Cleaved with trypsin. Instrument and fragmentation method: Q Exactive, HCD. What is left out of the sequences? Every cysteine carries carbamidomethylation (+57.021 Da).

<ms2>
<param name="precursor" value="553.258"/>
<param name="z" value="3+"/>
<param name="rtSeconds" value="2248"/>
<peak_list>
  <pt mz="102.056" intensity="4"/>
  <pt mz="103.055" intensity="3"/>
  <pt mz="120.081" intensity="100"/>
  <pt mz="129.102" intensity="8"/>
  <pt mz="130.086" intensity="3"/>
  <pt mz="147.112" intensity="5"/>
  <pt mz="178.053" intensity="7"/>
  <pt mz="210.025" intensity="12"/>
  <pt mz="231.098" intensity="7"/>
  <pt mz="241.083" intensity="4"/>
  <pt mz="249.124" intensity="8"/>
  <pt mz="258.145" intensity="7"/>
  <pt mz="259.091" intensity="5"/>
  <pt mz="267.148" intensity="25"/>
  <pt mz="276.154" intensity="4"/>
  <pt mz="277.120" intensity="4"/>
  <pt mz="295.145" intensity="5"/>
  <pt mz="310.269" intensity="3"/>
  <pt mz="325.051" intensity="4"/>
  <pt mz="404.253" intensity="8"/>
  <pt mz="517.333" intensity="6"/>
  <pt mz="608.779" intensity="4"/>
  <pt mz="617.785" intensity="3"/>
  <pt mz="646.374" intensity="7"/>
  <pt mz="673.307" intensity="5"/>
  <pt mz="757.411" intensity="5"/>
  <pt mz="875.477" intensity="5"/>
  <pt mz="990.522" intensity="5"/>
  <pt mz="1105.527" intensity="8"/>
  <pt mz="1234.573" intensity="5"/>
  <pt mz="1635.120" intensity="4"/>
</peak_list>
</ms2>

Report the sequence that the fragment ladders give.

The neutral mass calculated from the precursor m/z 553.258 and charge 3+ is 1656.752 Da.

From a start of water plus a proton (19.018), the y ions read from the C-terminal end:
y1 147.112: +128.094 = K
y2 276.154: +129.042 = E
y3 404.253: +128.099 = K
y4 517.333: +113.080 = L/I
y5 646.374: +129.041 = E
y7 875.477: +229.103 = a gap consistent with Q + T
y9 1105.527: +230.050 = possibly D + D
y10 1234.573: +129.046 = E
What is left from the last y ion to MH+: 423.19 = an unassigned stretch

From these steps alone: [gap 423.19]E[gap 230.050][gap 229.103]ELKEK. I and L are not distinguished.

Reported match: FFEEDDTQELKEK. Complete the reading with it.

- FFE: calculated 423.179, observed 423.19
- DD: calculated 230.054, observed 230.050
- TQ: calculated 229.106, observed 229.103
Its calculated mass is 1656.752 Da, and the precursor gives 1656.752.

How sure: very high, 99%
Labelled peaks: 120.08 imm F | 267.15 a2 | 1105.53 y9 | 129.10 y1-H2O | 404.25 y3 | 258.15 y2-H2O | 646.37 y5 | 231.10 internal-EE-CO | 517.33 y4 | 295.15 b2 | 757.41 y6-NH3 | 1234.57 y10 | 875.48 y7 | 259.09 internal-EE | 673.31 y11-H2O²⁺ | 147.11 y1 | 276.15 y2 | 608.78 y10-H2O²⁺ | 102.06 imm E | 130.09 y1-NH3 | 617.79 y10²⁺